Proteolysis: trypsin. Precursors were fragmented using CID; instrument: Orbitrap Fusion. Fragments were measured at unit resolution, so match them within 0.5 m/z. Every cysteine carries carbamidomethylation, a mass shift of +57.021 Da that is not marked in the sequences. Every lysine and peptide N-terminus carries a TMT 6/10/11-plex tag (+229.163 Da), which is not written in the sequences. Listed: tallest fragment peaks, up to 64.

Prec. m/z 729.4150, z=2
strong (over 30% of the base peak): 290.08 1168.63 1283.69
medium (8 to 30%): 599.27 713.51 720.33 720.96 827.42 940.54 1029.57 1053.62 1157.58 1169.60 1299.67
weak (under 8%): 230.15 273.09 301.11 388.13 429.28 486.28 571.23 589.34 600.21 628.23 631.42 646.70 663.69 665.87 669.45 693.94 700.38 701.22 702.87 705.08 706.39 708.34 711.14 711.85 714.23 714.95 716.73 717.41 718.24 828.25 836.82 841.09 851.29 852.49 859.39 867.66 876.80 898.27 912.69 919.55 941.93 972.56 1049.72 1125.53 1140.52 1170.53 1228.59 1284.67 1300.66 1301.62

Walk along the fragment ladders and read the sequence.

Charge 2+ and m/z 729.4150 put the neutral mass of the precursor at 1456.815 Da.

The y ladder begins at 19.018 (water plus a proton) and is read from the C-terminus:
y2 290.08: +271.06 = possibly D + R
y? 631.42: +341.34 = an unresolved gap
y? 859.39: +227.97 = possibly D + L/I, or E + V, or M + P, or N + N
y? 972.56: +113.17 = L/I
y? 1029.57: +57.01 = G
y? 1157.58: +128.01 = Q
Interval from the last y ion to the full peptide (MH+): 300.24 = A with the terminal +229.16

b ladder (N-terminus first), start = proton (1.007):
b1 301.11: +300.10 = A with the terminal +229.16
b2 429.28: +128.17 = Q
b3 486.28: +57.00 = G
b4 599.27: +112.99 = L/I
b6 827.42: +228.15 = possibly D + L/I, or E + V, or M + P, or N + N
b7 940.54: +113.12 = L/I
b8 1053.62: +113.08 = L/I
b9 1168.63: +115.01 = D
b10 1283.69: +115.06 = D
Remainder from the last b ion to MH+ minus water: 156.12 = R

Putting the steps together: AQGL<228.15>LLDDR. This is not a full sequence. I and L are not distinguished.

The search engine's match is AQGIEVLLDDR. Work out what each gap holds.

228.15 = EV (calculated 228.111)
The whole peptide comes to 1456.809 Da, against 1456.815 measured.

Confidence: 0.99
Fragment assignments: y2 +DR 290.08 | y5 +LLD 631.42 | y7 +EV 859.39 | y8 +I 972.56 | y9 +G 1029.57 | y10 +Q 1157.58 | b1 +A 301.11 | b2 +Q 429.28 | b3 +G 486.28 | b4 +I 599.27 | b6 +EV 827.42 | b7 +L 940.54 | b8 +L 1053.62 | b9 +D 1168.63 | b10 +D 1283.69 | y3-17 388.13 | y10-17 1140.52 | a5 700.38 | prec-18^2+ 720.33 | b4 M+1 600.21 | b6 M+1 828.25 | b9 M+1 1169.60 | b10 M+1 1284.67